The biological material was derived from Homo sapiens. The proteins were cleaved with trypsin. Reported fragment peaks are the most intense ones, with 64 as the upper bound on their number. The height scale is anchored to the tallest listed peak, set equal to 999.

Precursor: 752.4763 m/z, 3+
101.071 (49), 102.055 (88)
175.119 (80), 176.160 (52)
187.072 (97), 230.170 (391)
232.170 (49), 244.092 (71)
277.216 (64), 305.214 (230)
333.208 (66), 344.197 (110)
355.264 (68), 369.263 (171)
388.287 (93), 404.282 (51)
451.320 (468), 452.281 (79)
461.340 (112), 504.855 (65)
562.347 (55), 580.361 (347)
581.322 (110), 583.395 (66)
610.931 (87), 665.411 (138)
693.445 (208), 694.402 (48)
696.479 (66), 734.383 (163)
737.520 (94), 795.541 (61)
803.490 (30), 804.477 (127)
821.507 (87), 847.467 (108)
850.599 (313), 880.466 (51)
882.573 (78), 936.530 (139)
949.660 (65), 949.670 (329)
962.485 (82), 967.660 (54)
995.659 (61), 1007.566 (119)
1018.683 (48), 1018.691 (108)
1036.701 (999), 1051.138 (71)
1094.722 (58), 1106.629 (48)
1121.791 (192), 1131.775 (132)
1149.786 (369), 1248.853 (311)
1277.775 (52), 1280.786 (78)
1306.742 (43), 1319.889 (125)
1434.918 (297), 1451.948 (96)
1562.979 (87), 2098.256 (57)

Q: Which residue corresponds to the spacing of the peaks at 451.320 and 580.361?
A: Between the peaks lies a gap of 129.041, matching glutamate (E), for which the residue mass is 129.043.

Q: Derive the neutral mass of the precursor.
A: Taking the proton mass 1.00728 off the m/z and then multiplying by 3 gives 2254.407 Da.

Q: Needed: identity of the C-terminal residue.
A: K (lysine).

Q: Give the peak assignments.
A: 451.32 = y1 +K[+304.2071], 580.36 = y2 +E, 693.45 = y3 +L, 821.51 = y4 +Q, 936.53 = y5 +D, 1007.57 = y6 +A, 1106.63 = y7 +V, 1306.74 = y9 +SI, 737.52 = b1 +[+304.2071]-K[+304.2071], 369.26 = b1++, 850.60 = b2 +L, 949.67 = b3 +V, 1036.70 = b4 +S, 1149.79 = b5 +I, 1248.85 = b6 +V, 1319.89 = b7 +A, 1434.92 = b8 +D, 1562.98 = b9 +Q, 562.35 = y2-H2O, 803.49 = y4-H2O, 804.48 = y4-NH3, 694.40 = y10-H2O++, 1018.69 = b4-H2O, 1131.78 = b5-H2O, 1121.79 = a5, 187.07 = int. AD, 244.09 = int. DQ, 101.07 = imm(Q), 102.06 = imm(E), 305.21 = cleaved tag

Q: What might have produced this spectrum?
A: [+304.2071]-K[+304.2071]LVSIVADQLEK[+304.2071]
Est. probability: 0.99
Alternative assignments: none in contention

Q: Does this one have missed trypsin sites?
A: 1 missed, following K1.

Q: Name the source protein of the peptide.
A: UDP-N-acetylglucosamine--peptide N-acetylglucosaminyltransferase 110 kDa subunit (OGT, O15294), residues 488 to 499.